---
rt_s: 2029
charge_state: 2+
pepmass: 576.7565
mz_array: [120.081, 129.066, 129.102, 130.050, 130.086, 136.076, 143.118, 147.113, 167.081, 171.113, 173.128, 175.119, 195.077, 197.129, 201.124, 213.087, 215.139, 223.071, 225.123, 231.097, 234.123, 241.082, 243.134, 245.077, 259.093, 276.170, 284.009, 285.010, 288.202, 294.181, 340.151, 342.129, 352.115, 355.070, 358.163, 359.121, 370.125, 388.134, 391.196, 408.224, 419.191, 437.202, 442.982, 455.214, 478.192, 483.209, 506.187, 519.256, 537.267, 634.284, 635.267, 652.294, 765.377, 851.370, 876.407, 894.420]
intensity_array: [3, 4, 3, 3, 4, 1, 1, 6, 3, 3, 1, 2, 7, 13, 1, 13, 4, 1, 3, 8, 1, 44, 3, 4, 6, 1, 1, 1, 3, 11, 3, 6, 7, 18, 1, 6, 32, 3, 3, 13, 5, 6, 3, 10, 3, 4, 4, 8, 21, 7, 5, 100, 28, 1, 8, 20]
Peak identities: 147.113 [y1 +K] | 294.181 [y2 +F] | 408.224 [y3 +N] | 537.267 [y4 +E] | 652.294 [y5 +D] | 765.377 [y6 +I] | 894.420 [y7 +E] | 259.093 [b2 +EE] | 388.134 [b3 +E] | 129.102 [y1-H2O] | 130.086 [y1-NH3] | 276.170 [y2-H2O] | 391.196 [y3-NH3] | 519.256 [y4-H2O] | 634.284 [y5-H2O] | 635.267 [y5-NH3] | 876.407 [y7-H2O] | 241.082 [b2-H2O] | 370.125 [b3-H2O] | 483.209 [b4-H2O] | 231.097 [a2] | 215.139 [internal EI-CO] | 225.123 [internal EI-H2O] | 243.134 [internal EI] | 245.077 [internal DE] | 340.151 [internal EID-H2O] | 358.163 [internal EID] | 359.121 [internal DEN] | 506.187 [internal DENF] | 120.081 [imm F]
Best match: EEEIDENFK 0.99
Monoisotopic mass: 1151.4982 Da
Explained intensity: 75%
Bond coverage: 7 of 8
Precursor neutral mass: 1151.498 Da

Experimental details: The sample comes from Homo sapiens. The peptide ions were fragmented by HCD.